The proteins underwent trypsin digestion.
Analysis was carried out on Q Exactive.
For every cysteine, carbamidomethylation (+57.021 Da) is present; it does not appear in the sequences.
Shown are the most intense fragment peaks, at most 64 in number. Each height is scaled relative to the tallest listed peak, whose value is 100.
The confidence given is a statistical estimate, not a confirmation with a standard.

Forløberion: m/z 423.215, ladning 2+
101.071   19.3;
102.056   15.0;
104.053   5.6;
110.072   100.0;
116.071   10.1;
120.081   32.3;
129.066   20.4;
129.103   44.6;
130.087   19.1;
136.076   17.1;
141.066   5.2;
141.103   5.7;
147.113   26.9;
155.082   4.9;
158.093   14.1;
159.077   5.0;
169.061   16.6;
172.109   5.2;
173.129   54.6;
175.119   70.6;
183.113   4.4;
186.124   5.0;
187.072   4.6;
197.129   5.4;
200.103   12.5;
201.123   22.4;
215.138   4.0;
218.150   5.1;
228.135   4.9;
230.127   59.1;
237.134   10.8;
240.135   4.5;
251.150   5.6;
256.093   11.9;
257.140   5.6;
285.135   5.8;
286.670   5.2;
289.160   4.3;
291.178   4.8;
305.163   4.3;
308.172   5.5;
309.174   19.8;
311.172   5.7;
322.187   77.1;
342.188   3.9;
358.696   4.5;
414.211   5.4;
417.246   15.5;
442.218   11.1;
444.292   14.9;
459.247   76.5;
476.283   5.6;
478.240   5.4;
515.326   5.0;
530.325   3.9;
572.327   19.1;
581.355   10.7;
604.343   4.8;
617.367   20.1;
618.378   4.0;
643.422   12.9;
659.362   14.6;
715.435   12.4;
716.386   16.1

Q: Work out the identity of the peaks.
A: 175.119 y1; 322.187 y2; 459.247 y3; 572.327 y4; 286.670 y4++; 659.362 y5; 716.386 y6; 358.696 y6++; 187.072 b2; 158.093 y1-NH3; 305.163 y2-NH3; 442.218 y3-NH3; 169.061 b2-H2O; 256.093 b3-H2O; 102.056 a1; 159.077 a2; 414.211 precursor-H2O++; 173.129 int SL-CO; 183.113 int SL-H2O; 201.123 int SL; 251.150 int LH; 257.140 int HF-CO; 285.135 int HF; 110.072 imm. H; 120.081 imm. F

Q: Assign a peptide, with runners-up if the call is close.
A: EGSLHFR, probability 0.99